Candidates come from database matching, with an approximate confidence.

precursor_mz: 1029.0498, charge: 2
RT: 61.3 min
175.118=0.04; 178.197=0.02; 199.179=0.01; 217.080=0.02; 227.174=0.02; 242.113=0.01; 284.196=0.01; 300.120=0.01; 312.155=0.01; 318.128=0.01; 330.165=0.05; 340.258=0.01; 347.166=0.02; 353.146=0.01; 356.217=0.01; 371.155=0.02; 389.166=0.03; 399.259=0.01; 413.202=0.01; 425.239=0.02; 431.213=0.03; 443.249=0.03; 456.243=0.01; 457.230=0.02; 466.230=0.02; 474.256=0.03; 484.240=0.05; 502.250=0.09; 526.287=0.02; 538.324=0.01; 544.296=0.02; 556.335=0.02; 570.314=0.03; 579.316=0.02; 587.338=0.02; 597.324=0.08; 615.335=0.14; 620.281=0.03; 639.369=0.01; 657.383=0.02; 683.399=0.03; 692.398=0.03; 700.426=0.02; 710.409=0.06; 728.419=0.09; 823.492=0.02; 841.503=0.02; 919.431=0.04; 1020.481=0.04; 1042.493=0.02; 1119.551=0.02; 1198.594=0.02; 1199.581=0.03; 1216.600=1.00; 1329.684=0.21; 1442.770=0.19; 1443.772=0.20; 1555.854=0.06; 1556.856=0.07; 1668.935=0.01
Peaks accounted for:
1216.60 y11
1329.68 y12
1443.77 y13 isotope
1442.77 y13
615.34 b6
502.25 b5
728.42 b7
597.32 b6-H2O
1556.86 y14 isotope
710.41 b7-H2O
1555.85 y14
484.24 b5-H2O
330.17 int SEL
175.12 y1
1020.48 y9
919.43 y8
389.17 b4
620.28 y5
443.25 int SELI
431.21 int TSEL
474.26 a5
1199.58 y11-NH3
371.16 b4-H2O
227.17 int LI
823.49 b8-H2O
841.50 b8
587.34 a6
700.43 a7
1198.59 y11-H2O
347.17 y3
1119.55 y10
217.08 int SE
199.18 int LI-CO
242.11 b3-H2O
312.16 int SEL-H2O
318.13 int TSE
340.26 int LIL
300.12 int TSE-H2O
1668.94 y15
356.22 int ELI
Proposed sequence: ATSELILLPVTGLEC[+71.0371]VGDR
Conf.: 75%

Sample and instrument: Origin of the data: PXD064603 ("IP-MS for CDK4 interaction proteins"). Biological source: Homo sapiens. Flag immunoprecipitation-mass spectrometry was used to find proteins that interact with CDK4, seeking deubiquitinases that control CDK4 stability. HEK-293T cells were transfected with Flag-tagged CDK4 or an empty Flag vector and the anti-Flag pull-downs were compared. Sample conditions: strain: HEK-293T; material: cells; genotype: Flag empty vector; treatment: anti-Flag immunoprecipitation; time: 48 h after transfection; extract: Flag M2-agarose pull-down, SDS-PAGE. Digestion was done with trypsin. The peptide ions were fragmented by HCD; the mass spectrometer was Orbitrap Fusion Lumos.